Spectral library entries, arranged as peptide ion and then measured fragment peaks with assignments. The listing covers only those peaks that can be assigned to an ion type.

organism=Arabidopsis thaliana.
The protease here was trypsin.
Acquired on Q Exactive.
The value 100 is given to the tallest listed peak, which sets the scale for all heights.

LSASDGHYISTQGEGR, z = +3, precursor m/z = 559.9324
mz[782.852]=100 [y15++]
mz[734.343]=71 [y7]
mz[739.335]=65 [y14++]
mz[1010.491]=58 [y9]
mz[847.427]=49 [y8]
mz[703.818]=28 [y13++]
mz[173.128]=25 [a2]
mz[773.847]=24 [y15-H2O++]
mz[201.123]=17 [b2]
mz[418.204]=16 [y4]
mz[647.312]=16 [y6]
mz[574.279]=15 [y10++]
mz[831.363]=14 [b8]
mz[602.789]=13 [y11++]
mz[232.139]=12 [y2]
mz[183.113]=10 [b2-H2O]
mz[546.259]=8 [y5]
mz[716.329]=7 [y7-H2O]
mz[254.150]=7 [b3-H2O]
mz[159.077]=5 [internal-SA]
mz[813.355]=4 [b8-H2O]
mz[175.118]=4 [y1]
mz[529.242]=4 [y5-NH3]
Conf.: 99%

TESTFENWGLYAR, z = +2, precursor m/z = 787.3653
mz[1343.636]=100 [y11]
mz[1008.487]=91 [y8]
mz[1155.558]=77 [y9]
mz[879.446]=64 [y7]
mz[579.324]=62 [y5]
mz[231.098]=51 [b2]
mz[203.102]=45 [a2]
mz[1256.601]=39 [y10]
mz[765.401]=39 [y6]
mz[409.219]=29 [y3]
mz[175.119]=18 [y1]
mz[246.157]=15 [y2]
mz[159.089]=12 [W immonium]
mz[522.300]=12 [y4]
mz[401.166]=10 [b4-H2O]
mz[334.175]=10 [internal-GLY]
mz[300.118]=10 [b3-H2O]
mz[244.092]=9 [internal-EN]
mz[318.133]=9 [b3]
mz[213.087]=7 [b2-H2O]
mz[391.159]=5 [internal-FEN]
Conf.: 99%

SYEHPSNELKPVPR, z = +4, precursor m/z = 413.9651
mz[468.295]=100 [y4]
mz[568.825]=76 [y10++]
mz[223.108]=52 [a2]
mz[272.169]=20 [y2]
mz[522.607]=18 [y13+++]
mz[267.109]=16 [internal-EH]
mz[249.098]=16 [internal-EH-H2O]
mz[596.386]=14 [y5]
mz[428.177]=13 [internal-PSNE]
mz[234.650]=11 [y4++]
mz[425.237]=10 [y11+++]
mz[255.145]=10 [y2-NH3]
mz[379.551]=7 [y10+++]
mz[520.297]=7 [y9++]
mz[430.172]=6 [internal-YEH]
mz[709.468]=6 [y6]
mz[944.370]=6 [b8]
mz[637.356]=6 [y11++]
mz[175.119]=6 [y1]
mz[541.259]=5 [internal-PSNEL]
mz[169.134]=5 [internal-PV-CO]
mz[559.817]=5 [y10-H2O++]
mz[371.239]=4 [y3]
mz[517.205]=4 [b4]
mz[628.351]=4 [y11-H2O++]
mz[476.782]=4 [y8++]
mz[235.120]=4 [internal-HP]
mz[299.135]=4 [internal-PSN]
mz[669.358]=3 [internal-PSNELK]
mz[1039.594]=3 [y9]
mz[239.114]=3 [internal-EH-CO]
mz[952.563]=3 [y8]
mz[251.105]=3 [b2]
mz[242.185]=2 [internal-LK]
mz[202.083]=2 [internal-SN]
mz[838.516]=2 [y7]
mz[298.694]=2 [y5++]
mz[281.124]=2 [internal-PSN-H2O]
mz[244.093]=2 [internal-NE]
mz[444.207]=2 [internal-SNEL]
mz[197.129]=2 [internal-PV]
mz[331.124]=2 [internal-SNE]
Conf.: 99%